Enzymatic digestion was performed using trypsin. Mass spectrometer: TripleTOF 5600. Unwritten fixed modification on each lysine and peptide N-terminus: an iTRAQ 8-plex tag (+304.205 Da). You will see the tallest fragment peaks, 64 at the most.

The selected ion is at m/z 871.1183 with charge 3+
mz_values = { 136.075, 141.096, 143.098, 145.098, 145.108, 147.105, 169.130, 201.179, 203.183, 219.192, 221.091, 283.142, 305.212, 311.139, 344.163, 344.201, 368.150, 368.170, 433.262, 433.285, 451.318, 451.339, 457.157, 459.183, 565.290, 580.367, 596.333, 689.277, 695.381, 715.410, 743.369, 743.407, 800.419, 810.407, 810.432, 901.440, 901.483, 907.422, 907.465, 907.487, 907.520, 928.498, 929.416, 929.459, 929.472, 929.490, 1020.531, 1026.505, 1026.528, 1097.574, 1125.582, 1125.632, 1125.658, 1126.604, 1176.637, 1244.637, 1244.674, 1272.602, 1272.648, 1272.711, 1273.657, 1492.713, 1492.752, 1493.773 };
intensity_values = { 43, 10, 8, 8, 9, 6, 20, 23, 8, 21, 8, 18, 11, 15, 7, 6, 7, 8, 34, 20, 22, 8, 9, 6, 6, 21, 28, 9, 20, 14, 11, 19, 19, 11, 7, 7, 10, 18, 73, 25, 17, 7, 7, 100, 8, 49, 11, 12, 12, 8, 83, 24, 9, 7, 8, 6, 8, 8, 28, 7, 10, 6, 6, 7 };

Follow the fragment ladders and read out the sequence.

The uncharged mass of the precursor at m/z 871.1183 (3+) is 2610.333 Da.

For the y series, read from the C-terminus and start from water plus a proton (19.018):
y1 451.318: +432.300 = K(+304.21)
y2 580.367: +129.049 = E
y3 695.381: +115.014 = D
y4 810.407: +115.026 = D
y5 907.465: +97.058 = P
y6 1020.531: +113.066 = L/I
y 1176.637: +156.106 = a gap that fits R, or G + V (order open)
Last y -> MH+ (whole peptide): 1434.70 = residues not identified by this step

b series, reading in from the N-terminus, initial value a proton (1.007):
b2 596.333: +595.326 = a gap that fits Q + Y, after taking off the terminal +304.21 (order open)
b3 743.407: +147.074 = F
b4 800.419: +57.012 = G
b5 929.472: +129.053 = E
b6 1026.528: +97.056 = P
b7 1125.582: +99.054 = V
b8 1272.648: +147.066 = F
b10 1492.752: +220.104 = a gap that fits G + Y (order open)

Given the precursor mass, the b ion at 1272.648 and the y ion at 1176.637 break bonds that are 163.06 apart: Y
Given the precursor mass, the b ion at 1492.752 and the y ion at 1176.637 break bonds that are 57.04 apart: G
Given the precursor mass, the b ion at 1492.752 and the y ion at 1020.531 break bonds that are 99.06 apart: V

These singly charged ions give only part of the sequence: <595.326>FGEPVFYGVLPDDEK. Mass does not tell L from I, so L stands for either.

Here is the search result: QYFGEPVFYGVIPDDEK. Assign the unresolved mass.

595.326 = [+304.2054]-QY (calculated 595.327)
Peptide mass: 2610.347 Da (calculated).

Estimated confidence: 0.99
Fragment matches:
| m/z | ion |
|---|---|
| 1125.582 | b7 |
| 907.465 | y5 |
| 136.075 | immonium Y |
| 1272.648 | b8 |
| 596.333 | b2 |
| 451.318 | y1 |
| 580.367 | y2 |
| 695.381 | y3 |
| 743.407 | b3 |
| 800.419 | b4 |
| 715.410 | a3 |
| 1026.528 | b6 |
| 305.212 | tag ion |
| 810.407 | y4 |
| 1020.531 | y6 |
| 1273.657 | b8 M+1 |
| 457.157 | internal-PDDE |
| 929.472 | b5 |
| 1176.637 | y8 |
| 1492.752 | b10 |